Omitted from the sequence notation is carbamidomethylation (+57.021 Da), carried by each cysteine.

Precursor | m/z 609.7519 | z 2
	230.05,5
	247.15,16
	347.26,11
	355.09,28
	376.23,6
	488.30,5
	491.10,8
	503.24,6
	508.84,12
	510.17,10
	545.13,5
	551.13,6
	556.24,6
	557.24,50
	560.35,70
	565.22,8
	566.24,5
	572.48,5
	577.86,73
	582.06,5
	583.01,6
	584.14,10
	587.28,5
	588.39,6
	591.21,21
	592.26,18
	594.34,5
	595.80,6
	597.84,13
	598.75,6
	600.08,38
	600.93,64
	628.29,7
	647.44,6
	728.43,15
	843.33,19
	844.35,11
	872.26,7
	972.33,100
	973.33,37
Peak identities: 347.26 -> y3 +AEK, 510.17 -> y4 +Y, 728.43 -> y6 +SM, 843.33 -> y7 +D, 972.33 -> y8 +E, 560.35 -> y9++ +M(+15.99), 247.15 -> b2 +VM(+15.99), 376.23 -> b3 +E, 491.10 -> b4 +D, 872.26 -> b7 +SMY, 551.13 -> y9-H2O++, 230.05 -> b2-NH3, 600.93 -> prec-H2O++, 844.35 -> y7 13C, 973.33 -> y8 13C
ID: VM(+15.99)EDSMYAEK (confidence 99%)
Modifications: oxidation on M2 | Formula: C50H79N11O20S2 | Theoretical neutral mass: 1217.4944 Da | Error: -4.2 ppm | Share of listed intensity explained: 52% | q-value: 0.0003

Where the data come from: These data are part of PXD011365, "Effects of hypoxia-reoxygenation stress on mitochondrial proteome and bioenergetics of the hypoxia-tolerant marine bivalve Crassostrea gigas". Organism of origin: Magallana gigas. The sample: material: gill mitochondria; extract: phosphoprotein-enriched mitochondrial proteins. Enzyme used for proteolysis: trypsin. For these spectra the fragmentation method was CID. Low-resolution MS/MS; allow 0.5 m/z on fragment masses.